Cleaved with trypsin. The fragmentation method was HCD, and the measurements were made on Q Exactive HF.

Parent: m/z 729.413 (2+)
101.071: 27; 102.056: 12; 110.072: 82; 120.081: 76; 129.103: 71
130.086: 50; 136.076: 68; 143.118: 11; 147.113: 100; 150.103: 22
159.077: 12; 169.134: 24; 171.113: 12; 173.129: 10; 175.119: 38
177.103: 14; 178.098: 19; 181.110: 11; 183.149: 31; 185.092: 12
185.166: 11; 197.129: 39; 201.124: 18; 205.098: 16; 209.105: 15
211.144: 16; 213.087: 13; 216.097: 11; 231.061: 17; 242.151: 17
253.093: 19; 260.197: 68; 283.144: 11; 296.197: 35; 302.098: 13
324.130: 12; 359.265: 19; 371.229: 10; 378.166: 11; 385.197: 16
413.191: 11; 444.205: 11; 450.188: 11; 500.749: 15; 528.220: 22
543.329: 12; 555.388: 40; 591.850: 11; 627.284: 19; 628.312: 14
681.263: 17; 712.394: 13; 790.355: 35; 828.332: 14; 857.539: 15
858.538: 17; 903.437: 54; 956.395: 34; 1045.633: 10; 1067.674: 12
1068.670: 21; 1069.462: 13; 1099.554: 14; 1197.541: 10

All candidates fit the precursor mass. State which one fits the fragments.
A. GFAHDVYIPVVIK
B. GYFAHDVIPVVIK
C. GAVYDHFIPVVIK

Option A, GFAHDVYIPVVIK. Match counts for b and y ions: 14 for A, 8 for B and 8 for C.

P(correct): 99%
Annotation: y1 = 147.11; y2 = 260.20; y3 = 359.27; y5 = 555.39; y9 = 1045.63; y10²⁺ = 591.85; b2 = 205.10; b4 = 413.19; b5 = 528.22; b6 = 627.28; b7 = 790.36; b8 = 903.44; b9²⁺ = 500.75; b10 = 1099.55; y1-H2O = 129.10; y1-NH3 = 130.09; a2 = 177.10; a4 = 385.20; int PV-CO = 169.13; int AH-CO = 181.11; int IP-CO = 183.15; int PV = 197.13; int AH = 209.11; int IP = 211.14; int HD = 253.09; int PVV = 296.20; int AHD = 324.13; int DVY = 378.17; imm H = 110.07; imm F = 120.08; imm Y = 136.08